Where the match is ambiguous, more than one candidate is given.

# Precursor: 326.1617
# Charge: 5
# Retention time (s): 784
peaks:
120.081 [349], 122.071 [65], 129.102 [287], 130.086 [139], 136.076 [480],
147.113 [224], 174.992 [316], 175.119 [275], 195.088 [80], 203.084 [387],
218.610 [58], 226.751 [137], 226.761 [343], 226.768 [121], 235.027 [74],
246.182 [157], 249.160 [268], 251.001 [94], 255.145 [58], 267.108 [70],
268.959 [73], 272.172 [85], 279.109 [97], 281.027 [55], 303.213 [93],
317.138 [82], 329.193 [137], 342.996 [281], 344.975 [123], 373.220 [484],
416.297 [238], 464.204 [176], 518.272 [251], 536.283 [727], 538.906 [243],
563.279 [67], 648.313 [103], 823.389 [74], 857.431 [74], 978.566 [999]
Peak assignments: y1-H2O at 129.102, y1-NH3 at 130.086, y1 at 147.113, y2 at 246.182, b2 at 267.108
Best hit: HELGHTLGM(+15.99)HHDVK
Confidence: about even, 45%

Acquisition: Conditions of this sample: material: venom (pooled per species); extract: in-solution tryptic digest (FASP); setting: wild-caught, Amazon rainforest. Digestion of the proteins employed trypsin. Analysis was carried out on Orbitrap Exploris 480.